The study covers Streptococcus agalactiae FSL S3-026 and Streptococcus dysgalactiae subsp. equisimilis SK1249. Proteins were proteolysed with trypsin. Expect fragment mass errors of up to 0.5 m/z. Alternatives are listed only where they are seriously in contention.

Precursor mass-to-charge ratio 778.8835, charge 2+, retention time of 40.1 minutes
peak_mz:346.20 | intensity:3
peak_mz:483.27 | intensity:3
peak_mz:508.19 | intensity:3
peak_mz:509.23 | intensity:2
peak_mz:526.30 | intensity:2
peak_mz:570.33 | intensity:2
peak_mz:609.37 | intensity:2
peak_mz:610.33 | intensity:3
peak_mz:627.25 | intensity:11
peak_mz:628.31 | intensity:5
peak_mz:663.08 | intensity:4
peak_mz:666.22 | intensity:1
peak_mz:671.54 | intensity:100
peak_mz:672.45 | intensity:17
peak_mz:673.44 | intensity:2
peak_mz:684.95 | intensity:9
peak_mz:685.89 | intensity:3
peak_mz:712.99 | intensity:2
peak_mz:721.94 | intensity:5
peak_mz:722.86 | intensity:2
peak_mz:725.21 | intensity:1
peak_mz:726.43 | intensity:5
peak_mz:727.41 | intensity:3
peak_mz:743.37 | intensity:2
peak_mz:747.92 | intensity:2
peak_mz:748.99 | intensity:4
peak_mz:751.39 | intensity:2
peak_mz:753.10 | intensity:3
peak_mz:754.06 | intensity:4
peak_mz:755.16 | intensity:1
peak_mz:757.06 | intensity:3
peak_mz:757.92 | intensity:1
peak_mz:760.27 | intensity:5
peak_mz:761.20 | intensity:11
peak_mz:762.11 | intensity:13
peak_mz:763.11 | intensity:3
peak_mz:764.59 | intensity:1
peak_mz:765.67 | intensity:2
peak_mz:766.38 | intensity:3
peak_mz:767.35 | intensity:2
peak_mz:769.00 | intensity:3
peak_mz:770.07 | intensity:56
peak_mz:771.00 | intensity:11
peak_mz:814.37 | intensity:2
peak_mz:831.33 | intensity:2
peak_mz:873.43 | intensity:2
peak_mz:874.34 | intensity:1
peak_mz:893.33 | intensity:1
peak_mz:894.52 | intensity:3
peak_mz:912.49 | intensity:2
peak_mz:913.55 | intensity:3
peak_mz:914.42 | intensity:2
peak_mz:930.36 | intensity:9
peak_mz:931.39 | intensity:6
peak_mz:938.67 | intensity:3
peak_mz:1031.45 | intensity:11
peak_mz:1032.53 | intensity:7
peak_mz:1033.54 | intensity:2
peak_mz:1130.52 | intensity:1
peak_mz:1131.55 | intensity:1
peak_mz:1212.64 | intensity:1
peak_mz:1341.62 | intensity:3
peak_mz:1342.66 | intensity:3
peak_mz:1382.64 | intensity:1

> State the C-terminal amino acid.
Arginine (R).

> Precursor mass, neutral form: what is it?
With 1.00728 as the proton mass, (m/z − 1.00728) × 2 = 1555.752 Da.

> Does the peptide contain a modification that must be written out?
No modification to report.

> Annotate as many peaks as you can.
346.20 y3 +GNR
483.27 y4 +H
726.43 y7 +VGS
873.43 y8 +F
930.36 y9 +G
1031.45 y10 +T
1341.62 y13 +PNV
671.54 y13^2
721.94 y14^2 +T
526.30 b5
831.33 b8 +TGF
1382.64 b14
508.19 b5-H2O
610.33 b6-NH3
627.25 y6 or b6
770.07 parent-H2O^2
727.41 y7 isotope
874.34 y8 isotope
931.39 y9 isotope
1032.53 y10 isotope
1342.66 y13 isotope

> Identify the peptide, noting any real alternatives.
1) NTPNVTGFVGSHGNR (almost certain)

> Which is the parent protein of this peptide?
Transcription termination/antitermination protein NusG (nusG, R4ZAI3, Streptococcus agalactiae), residues 85 to 99; it is shared, with other genes numbering 1.